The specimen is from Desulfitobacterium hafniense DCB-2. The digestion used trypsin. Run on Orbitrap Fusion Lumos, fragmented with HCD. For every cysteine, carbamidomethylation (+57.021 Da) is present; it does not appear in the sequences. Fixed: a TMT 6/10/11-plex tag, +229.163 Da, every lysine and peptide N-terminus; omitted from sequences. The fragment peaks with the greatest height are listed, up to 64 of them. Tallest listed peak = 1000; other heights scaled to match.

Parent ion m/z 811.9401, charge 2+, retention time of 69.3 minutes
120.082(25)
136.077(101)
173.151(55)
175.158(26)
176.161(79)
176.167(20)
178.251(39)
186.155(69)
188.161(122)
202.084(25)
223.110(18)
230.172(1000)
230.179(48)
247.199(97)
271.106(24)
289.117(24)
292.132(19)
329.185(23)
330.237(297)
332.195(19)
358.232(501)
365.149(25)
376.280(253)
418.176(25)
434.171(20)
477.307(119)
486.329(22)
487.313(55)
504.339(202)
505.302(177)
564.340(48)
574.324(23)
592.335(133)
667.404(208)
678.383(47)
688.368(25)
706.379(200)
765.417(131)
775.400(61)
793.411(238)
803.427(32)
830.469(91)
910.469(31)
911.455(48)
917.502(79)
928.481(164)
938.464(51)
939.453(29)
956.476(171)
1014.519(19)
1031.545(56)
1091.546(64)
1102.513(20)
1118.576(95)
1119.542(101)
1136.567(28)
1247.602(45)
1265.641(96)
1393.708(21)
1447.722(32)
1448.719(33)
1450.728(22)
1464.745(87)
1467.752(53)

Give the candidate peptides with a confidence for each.
QFSNSYYQK
Match probability: 0.99

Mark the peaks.
- 120.082: F immonium
- 136.077: Y immonium
- 202.084: int. SN
- 230.172: intact tag
- 271.106: int. SNS-H2O
- 289.117: int. SNS
- 292.132: int. YQ
- 330.237: a1
- 358.232: b1
- 365.149: int. NSY
- 376.280: y1
- 477.307: a2
- 486.329: y2-H2O
- 487.313: y2-NH3
- 504.339: y2
- 505.302: b2
- 564.340: a3
- 574.324: b3-H2O
- 592.335: b3
- 667.404: y3
- 678.383: a4
- 688.368: b4-H2O
- 706.379: b4
- 765.417: a5
- 775.400: b5-H2O
- 793.411: b5
- 803.427: p-NH3++
- 830.469: y4
- 917.502: y5
- 928.481: a6
- 938.464: b6-H2O
- 939.453: b6-NH3
- 956.476: b6
- 1014.519: y6-NH3
- 1031.545: y6
- 1091.546: a7
- 1102.513: b7-NH3
- 1118.576: y7
- 1119.542: b7
- 1247.602: b8
- 1265.641: y8

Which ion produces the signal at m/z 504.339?
The peak at m/z 504.339 comes from y2, that is, the last 2 residues (QK), charge 1+.

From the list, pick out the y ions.
y1, y2, y3, y4, y5, y6, y7 and y8.

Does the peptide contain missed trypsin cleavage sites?
Missed sites: 0.